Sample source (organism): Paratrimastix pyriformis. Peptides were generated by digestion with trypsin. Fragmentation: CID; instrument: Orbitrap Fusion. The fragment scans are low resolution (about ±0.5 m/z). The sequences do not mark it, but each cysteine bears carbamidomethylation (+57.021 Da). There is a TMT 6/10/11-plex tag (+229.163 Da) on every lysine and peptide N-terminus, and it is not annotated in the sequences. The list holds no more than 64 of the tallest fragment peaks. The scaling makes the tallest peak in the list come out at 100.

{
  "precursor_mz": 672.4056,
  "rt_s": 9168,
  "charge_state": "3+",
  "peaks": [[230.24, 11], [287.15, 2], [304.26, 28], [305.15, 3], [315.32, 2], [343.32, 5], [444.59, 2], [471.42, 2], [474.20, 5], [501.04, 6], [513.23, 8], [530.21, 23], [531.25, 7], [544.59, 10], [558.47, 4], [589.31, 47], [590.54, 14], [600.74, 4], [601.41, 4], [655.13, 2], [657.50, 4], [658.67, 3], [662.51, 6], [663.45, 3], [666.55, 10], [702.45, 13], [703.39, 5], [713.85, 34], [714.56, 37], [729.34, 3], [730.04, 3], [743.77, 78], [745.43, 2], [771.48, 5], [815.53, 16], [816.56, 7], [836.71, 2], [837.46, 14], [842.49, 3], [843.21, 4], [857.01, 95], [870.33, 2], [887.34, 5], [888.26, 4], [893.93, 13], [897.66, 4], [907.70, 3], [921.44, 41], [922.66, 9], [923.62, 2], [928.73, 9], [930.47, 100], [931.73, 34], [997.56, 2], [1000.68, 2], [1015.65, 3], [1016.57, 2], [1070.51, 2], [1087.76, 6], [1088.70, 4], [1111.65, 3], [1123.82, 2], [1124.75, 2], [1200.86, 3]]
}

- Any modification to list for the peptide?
  The answer is no.

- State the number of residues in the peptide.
  The peptide is 13 residues long.

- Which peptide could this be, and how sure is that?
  {"LMDLLLSLKPEER": "99%"}

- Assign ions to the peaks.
  304.26: y2 | 315.32: a1 | 343.32: b1 | 474.20: b2 | 501.04: y6^2 | 513.23: y4-NH3 | 530.21: y4 | 531.25: y4+i | 544.59: y7^2 | 589.31: b3 | 657.50: y9^2 | 666.55: parent-H2O^3 | 702.45: b4 | 703.39: b4+i | 713.85: y10^2 | 743.77: b9^2 | 771.48: y11^2 | 815.53: b5 | 816.56: b5+i | 837.46: y12^2 | 857.01: b11^2 | 921.44: b12^2 | 928.73: b6 | 1000.68: y6 | 1015.65: b7 | 1016.57: b7+i | 1087.76: y7 | 1088.70: y7+i | 1200.86: y8